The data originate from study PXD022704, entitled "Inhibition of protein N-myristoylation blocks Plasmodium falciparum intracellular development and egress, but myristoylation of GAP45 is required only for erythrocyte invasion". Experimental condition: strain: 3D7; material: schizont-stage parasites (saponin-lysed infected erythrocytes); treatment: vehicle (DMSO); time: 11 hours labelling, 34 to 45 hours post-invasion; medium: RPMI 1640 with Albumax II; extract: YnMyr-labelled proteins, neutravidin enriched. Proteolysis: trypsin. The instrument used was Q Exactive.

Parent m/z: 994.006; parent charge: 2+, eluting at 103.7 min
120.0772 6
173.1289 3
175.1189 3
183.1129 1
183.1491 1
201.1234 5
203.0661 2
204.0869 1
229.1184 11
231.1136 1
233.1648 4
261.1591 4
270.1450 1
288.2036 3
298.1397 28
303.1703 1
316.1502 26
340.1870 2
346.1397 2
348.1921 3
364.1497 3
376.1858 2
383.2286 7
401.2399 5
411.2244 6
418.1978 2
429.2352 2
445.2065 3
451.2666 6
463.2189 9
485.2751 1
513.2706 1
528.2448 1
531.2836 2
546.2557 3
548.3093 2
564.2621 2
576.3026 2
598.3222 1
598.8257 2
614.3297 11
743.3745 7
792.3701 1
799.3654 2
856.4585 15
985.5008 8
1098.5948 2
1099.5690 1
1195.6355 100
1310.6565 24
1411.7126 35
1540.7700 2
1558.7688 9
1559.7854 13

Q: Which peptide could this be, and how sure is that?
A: IDSLFTDPLELEYYLR 0.99

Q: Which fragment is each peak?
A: 175.1189 -> y1, 288.2036 -> y2, 451.2666 -> y3, 614.3297 -> y4, 743.3745 -> y5, 856.4585 -> y6, 985.5008 -> y7, 1195.6355 -> y9, 598.3222 -> y9++, 1310.6565 -> y10, 1411.7126 -> y11, 1558.7688 -> y12, 229.1184 -> b2, 316.1502 -> b3, 429.2352 -> b4, 576.3026 -> b5, 792.3701 -> b7, 1540.7700 -> y12-H2O, 298.1397 -> b3-H2O, 411.2244 -> b4-H2O, 201.1234 -> a2, 401.2399 -> a4, 548.3093 -> a5, 203.0661 -> internal DS, 233.1648 -> internal LF-CO, 261.1591 -> internal LF, 340.1870 -> internal PLE, 346.1397 -> internal FTD-H2O, 348.1921 -> internal SLF, 364.1497 -> internal FTD, 463.2189 -> internal DSLF, 1559.7854 -> y12 13C

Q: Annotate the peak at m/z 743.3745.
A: The peak at m/z 743.3745 is assigned to y5, which represents the last 5 residues (EYYLR), charge 1+.

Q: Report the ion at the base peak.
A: Peak at m/z 1195.6355, assigned y9: the last 9 residues (PLELEYYLR), charge 1+.

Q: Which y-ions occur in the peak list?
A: y1, y2, y3, y4, y5, y6, y7, y9, y10, y11 and y12.